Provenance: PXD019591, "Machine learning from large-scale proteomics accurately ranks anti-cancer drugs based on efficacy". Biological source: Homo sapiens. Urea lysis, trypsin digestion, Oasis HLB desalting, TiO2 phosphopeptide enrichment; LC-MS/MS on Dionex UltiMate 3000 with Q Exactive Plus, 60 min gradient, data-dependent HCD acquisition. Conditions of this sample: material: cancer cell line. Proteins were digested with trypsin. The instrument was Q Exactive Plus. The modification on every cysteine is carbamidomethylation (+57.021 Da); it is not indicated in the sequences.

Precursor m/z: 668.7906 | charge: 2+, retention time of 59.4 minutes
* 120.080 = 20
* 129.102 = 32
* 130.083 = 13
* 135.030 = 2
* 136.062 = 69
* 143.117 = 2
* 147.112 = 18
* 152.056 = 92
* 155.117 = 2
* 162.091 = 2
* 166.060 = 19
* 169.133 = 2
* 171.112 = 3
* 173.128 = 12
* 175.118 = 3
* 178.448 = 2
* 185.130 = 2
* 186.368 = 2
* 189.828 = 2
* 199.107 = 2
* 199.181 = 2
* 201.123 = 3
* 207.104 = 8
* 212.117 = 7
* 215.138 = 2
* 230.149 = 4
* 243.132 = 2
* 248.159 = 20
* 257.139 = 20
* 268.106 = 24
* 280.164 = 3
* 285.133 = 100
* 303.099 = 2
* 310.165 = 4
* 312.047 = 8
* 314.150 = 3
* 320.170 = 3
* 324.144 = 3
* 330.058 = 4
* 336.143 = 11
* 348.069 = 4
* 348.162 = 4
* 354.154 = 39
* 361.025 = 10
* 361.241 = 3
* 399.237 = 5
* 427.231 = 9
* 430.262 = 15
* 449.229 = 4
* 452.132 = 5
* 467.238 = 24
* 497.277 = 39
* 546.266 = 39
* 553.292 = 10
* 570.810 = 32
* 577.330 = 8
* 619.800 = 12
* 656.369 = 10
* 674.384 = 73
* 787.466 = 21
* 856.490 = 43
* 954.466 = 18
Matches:
1. FHS[Phospho]LPFS[Phospho]LTK - secure
Calculated mass: 1335.5666 Da
Intensity explained: 51%
Cleavages seen: 5 of 9
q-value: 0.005
Protein match: Ubiquitin carboxyl-terminal hydrolase CYLD (CYLD, Q9NQC7)
Position in protein: 416-425
Taxon: Homo sapiens
Order not fixed by the main ion series: F1-H2, L4-S7
Ions assigned: 120.080: imm. F, 129.102: y1-H2O, 130.083: y1-NH3, 147.112: y1, 215.138: internal LT, 230.149: y2-H2O, 248.159: y2, 257.139: a2, 285.133: b2, 354.154: b3-H3PO4, 361.241: y3, 430.262: y4-H3PO4, 452.132: b3, 467.238: b4-H3PO4, 546.266: y9-H3PO4++, 577.330: y5-H3PO4, 619.800: prec-H3PO4++, 674.384: y6-H3PO4, 787.466: y7-H3PO4, 954.466: y8-H3PO4